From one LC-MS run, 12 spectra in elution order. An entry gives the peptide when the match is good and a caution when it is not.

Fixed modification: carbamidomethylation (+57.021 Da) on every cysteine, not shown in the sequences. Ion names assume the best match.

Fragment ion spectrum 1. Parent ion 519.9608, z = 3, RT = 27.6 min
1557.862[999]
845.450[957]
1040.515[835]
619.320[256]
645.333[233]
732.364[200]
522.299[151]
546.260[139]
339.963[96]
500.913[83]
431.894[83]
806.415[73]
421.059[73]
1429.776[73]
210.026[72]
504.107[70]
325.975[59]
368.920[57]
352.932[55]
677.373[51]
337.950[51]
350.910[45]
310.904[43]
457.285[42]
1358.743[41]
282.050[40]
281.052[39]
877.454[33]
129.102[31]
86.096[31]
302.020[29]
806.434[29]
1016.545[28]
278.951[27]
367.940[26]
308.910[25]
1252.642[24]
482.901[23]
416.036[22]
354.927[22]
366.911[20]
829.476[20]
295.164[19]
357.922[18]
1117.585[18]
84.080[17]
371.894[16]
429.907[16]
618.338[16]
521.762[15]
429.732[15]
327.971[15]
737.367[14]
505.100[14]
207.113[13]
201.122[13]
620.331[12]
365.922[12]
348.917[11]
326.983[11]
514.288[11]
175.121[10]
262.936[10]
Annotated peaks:
y10	1016.55
y11	1117.59
y13(3+)	429.91
y14	1358.74
y15	1429.78
y1-18	129.10
parent-17(3+)	514.29
parent	1557.86
immonium K-17	84.08
immonium L/I	86.10
Best hit: KAAGLTSGSARPNTVK (prob. 90%)
Share of listed intensity explained: 23%; Neutral mass: 1556.861 Da

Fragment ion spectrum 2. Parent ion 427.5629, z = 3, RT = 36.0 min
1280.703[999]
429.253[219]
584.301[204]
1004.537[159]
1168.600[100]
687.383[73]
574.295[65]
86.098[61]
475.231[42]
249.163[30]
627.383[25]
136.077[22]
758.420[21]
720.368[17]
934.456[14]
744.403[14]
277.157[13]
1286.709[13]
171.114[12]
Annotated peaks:
y7	720.37
y9	1004.54
y10(2+)	584.30
b2	277.16
a2	249.16
immonium L/I	86.10
immonium Y	136.08
Best hit: IYQRPFGGQSK (prob. 90%)
Share of listed intensity explained: 24%; Neutral mass: 1279.667 Da

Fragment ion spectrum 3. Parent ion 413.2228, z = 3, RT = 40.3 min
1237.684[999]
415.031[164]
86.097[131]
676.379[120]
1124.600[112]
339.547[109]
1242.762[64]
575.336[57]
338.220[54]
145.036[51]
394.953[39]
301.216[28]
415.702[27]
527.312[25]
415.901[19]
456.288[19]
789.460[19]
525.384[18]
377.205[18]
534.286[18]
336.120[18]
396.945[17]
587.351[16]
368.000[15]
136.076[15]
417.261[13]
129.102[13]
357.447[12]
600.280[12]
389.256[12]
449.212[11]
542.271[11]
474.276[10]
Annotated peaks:
y4	417.26
y6	575.34
y7	676.38
y8	789.46
y10(2+)	534.29
y11	1124.60
b4	449.21
immonium L/I	86.10
immonium Y	136.08
Best hit: IGDYITSAGGKR (prob. 90%)
Share of listed intensity explained: 22%; Neutral mass: 1236.647 Da

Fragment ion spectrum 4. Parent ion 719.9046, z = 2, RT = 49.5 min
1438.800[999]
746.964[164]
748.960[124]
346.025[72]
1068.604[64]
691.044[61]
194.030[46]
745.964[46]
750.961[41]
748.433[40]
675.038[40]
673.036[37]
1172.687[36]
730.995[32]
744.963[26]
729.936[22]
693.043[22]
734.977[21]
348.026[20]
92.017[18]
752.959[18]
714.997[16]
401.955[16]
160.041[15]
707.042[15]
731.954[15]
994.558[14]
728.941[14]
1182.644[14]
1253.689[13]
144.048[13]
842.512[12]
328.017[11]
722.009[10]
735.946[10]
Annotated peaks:
y9	1068.60
y10	1182.64
y11	1253.69
parent	1438.80
Best hit: GKANPQQVNELLK (prob. 90%)
Share of listed intensity explained: 51%; Neutral mass: 1437.795 Da

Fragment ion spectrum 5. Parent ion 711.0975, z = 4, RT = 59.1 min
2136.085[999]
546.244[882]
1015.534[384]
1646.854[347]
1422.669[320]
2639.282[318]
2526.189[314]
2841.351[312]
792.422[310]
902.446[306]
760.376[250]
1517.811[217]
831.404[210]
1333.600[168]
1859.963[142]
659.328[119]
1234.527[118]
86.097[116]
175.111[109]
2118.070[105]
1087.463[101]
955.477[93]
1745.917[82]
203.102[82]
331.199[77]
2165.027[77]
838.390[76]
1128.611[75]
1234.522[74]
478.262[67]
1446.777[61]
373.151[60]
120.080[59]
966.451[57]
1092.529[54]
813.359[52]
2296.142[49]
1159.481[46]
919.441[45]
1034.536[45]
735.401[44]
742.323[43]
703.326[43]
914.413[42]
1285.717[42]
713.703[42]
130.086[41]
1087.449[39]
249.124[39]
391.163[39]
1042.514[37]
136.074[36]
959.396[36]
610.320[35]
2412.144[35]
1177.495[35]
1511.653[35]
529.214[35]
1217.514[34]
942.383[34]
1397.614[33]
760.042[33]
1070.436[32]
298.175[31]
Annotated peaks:
y4	546.24
y5	659.33
y6	760.38
y7	831.40
y8	902.45
y9	1015.53
y10	1128.61
y22	2412.14
y23	2526.19
y24	2639.28
b2	203.10
b22	2296.14
y4-17	529.21
b3-18	298.18
b21-18	2165.03
parent	2841.35
immonium L/I	86.10
Best hit: TTLNGEGLQHEDGHSHILAATIPNCR (prob. 45%) / TTLNGEGLQHEDGHSHLLAATIPNCR (prob. 45%)
Neutral mass: 2840.361 Da

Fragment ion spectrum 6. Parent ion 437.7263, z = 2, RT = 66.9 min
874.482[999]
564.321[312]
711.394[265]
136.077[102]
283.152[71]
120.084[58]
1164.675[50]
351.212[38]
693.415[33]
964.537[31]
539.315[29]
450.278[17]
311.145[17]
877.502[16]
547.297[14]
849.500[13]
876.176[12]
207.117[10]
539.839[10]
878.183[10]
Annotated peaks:
y4	450.28
y5	564.32
y6	711.39
y5-17	547.30
immonium Y	136.08
Best hit: YFNVFGK (prob. 98%)
Share of listed intensity explained: 34%; Neutral mass: 873.438 Da

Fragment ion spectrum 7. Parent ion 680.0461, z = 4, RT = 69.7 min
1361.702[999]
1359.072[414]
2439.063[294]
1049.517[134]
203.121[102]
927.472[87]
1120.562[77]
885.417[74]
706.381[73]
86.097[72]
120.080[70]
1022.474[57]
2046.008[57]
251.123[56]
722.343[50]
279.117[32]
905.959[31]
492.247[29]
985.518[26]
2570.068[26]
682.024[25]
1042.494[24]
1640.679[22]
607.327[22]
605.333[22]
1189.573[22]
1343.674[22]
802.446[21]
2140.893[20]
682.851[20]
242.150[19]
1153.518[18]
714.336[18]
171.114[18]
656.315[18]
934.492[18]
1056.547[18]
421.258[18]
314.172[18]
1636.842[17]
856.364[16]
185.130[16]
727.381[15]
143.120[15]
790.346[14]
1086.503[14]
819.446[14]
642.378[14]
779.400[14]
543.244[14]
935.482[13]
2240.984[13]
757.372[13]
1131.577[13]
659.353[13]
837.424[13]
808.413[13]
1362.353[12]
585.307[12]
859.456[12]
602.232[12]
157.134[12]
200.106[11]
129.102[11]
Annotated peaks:
y3	421.26
y5	607.33
y6	722.34
y7	885.42
y8	1022.47
y9	1153.52
y14	1640.68
y15(2+)	856.36
y19	2140.89
y22	2439.06
y23	2570.07
b2	279.12
a2	251.12
immonium F	120.08
Best hit: FMAQVADKDAGDDEAMHYDADFVR (prob. 90%)
Share of listed intensity explained: 22%; Neutral mass: 2716.155 Da

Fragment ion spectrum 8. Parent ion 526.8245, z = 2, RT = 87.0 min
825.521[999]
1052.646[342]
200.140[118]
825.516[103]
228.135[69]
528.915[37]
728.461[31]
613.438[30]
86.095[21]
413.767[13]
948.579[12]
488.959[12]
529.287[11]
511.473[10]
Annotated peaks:
y5	613.44
y6	728.46
y7	825.52
b2	228.14
a2	200.14
parent	1052.65
immonium L/I	86.10
Best hit: NLPDLLLVR (prob. 90%)
Share of listed intensity explained: 89%; Neutral mass: 1051.634 Da

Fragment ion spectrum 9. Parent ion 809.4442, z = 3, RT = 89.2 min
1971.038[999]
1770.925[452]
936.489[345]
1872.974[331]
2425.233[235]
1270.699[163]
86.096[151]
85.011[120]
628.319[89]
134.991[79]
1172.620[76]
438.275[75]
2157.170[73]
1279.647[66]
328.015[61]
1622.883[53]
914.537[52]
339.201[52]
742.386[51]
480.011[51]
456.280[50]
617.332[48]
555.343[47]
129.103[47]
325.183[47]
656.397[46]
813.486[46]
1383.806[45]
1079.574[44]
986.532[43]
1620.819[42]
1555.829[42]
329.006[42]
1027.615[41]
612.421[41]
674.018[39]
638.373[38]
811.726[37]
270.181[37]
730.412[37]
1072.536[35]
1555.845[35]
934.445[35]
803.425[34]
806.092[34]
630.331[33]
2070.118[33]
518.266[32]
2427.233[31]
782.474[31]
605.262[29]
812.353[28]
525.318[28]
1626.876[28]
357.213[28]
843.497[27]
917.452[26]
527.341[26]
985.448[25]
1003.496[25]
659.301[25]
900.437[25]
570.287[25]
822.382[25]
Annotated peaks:
y5	612.42
y7	813.49
y8	914.54
y9	1027.62
y12	1270.70
y13	1383.81
y15	1555.85
y16	1626.88
y18	1770.93
y19(2+)	936.49
y20	1971.04
y21	2070.12
y22	2157.17
b3	270.18
b4	357.21
b5	456.28
b6	555.34
b7	656.40
b4-18	339.20
b5-18	438.28
a2	129.10
immonium L/I	86.10
Best hit: GVLSVVTGSAGDIGGELTSNPIVRK (prob. 99%)
Share of listed intensity explained: 56%; Neutral mass: 2425.311 Da

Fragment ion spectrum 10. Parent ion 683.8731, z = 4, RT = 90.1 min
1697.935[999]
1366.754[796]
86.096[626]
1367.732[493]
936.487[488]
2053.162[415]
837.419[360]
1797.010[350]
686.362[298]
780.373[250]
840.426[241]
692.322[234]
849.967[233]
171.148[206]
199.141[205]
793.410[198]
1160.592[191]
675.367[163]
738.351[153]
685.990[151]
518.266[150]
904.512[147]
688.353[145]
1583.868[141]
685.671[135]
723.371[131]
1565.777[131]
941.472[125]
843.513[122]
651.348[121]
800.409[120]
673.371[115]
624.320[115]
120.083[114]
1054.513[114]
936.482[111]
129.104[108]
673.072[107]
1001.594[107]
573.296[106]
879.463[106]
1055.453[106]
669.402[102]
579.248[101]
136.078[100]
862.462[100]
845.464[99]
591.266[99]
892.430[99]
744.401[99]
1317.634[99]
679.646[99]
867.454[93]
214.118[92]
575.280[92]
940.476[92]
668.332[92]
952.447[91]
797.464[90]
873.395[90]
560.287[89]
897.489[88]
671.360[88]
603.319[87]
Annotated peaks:
y14	1583.87
y15	1697.94
y16	1797.01
y22(3+)	845.46
b2	199.14
b6	723.37
b7	837.42
b8	936.48
b12-18	1317.63
a2	171.15
immonium L/I	86.10
immonium F	120.08
immonium Y	136.08
Best hit: VVYDFVNVVNGEANLQQALIKDKR (prob. 90%)
Share of listed intensity explained: 30%; Neutral mass: 2731.463 Da

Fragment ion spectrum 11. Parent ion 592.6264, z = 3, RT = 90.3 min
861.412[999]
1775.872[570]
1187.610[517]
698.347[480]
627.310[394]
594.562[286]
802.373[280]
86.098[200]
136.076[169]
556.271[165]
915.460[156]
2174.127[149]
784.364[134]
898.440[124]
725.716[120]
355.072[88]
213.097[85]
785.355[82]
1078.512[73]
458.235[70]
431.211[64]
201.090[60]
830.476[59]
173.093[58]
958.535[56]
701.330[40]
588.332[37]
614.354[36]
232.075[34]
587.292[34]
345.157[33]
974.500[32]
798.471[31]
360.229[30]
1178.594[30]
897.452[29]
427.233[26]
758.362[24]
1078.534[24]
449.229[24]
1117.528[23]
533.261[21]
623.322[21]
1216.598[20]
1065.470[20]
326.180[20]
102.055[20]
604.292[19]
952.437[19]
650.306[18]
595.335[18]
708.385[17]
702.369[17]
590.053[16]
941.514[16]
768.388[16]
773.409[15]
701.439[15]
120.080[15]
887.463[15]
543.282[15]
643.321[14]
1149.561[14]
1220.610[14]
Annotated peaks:
y2	213.10
y3	326.18
y4	427.23
y5	556.27
y6	627.31
y7	698.35
y8	861.41
y8(2+)	431.21
y9	974.50
b2	232.08
b3	345.16
b4	458.24
b5	587.29
b6	701.33
b7	802.37
b8	915.46
b9	1078.53
b10	1149.56
b11	1220.61
b7-18	784.36
b7-17	785.36
b8-18	897.45
b8-17	898.44
a8	887.46
parent	1775.87
immonium L/I	86.10
immonium E	102.06
immonium Y	136.08
Best hit: ACLLENTLYAAETLHG (prob. 99%)
Share of listed intensity explained: 68%; Neutral mass: 1774.857 Da

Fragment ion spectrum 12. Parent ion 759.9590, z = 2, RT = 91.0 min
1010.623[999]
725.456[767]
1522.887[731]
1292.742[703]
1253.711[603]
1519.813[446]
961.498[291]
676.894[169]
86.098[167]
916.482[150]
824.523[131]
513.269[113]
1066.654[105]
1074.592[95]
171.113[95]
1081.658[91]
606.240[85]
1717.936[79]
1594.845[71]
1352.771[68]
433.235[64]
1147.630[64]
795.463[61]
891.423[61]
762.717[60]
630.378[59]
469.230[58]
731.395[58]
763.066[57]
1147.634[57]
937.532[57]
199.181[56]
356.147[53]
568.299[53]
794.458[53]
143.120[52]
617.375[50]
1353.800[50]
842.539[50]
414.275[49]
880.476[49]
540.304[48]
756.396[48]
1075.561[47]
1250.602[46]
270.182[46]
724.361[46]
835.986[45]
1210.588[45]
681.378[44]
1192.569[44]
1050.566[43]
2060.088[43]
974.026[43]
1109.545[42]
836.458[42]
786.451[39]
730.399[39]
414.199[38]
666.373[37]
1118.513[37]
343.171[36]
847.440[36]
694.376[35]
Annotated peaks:
y4	414.28
y7	725.46
y8	824.52
y10	1066.65
y12	1292.74
b7	794.46
a2	199.18
int(PEE)	356.15
int(IPEE)	469.23
int(PEELV)	568.30
immonium L/I	86.10
Best hit: LIPEELVPITPLGK (prob. 20%) / IIPEELVPITPLGK (prob. 20%) / LIPEEIVPITPLGK (prob. 20%) / IIPEEIVPITPLGK (prob. 20%)
Neutral mass: 1517.903 Da

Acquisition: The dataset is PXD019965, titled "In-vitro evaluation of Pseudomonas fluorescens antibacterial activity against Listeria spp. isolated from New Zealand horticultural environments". Taxonomy: Pseudomonas fluorescens. Sample conditions: material: cells; medium: BHI broth; time: 24 h growth; extract: whole-cell lysate, tryptic digest. The protein sample was treated with trypsin for digestion. For these measurements the instrument was TripleTOF 6600.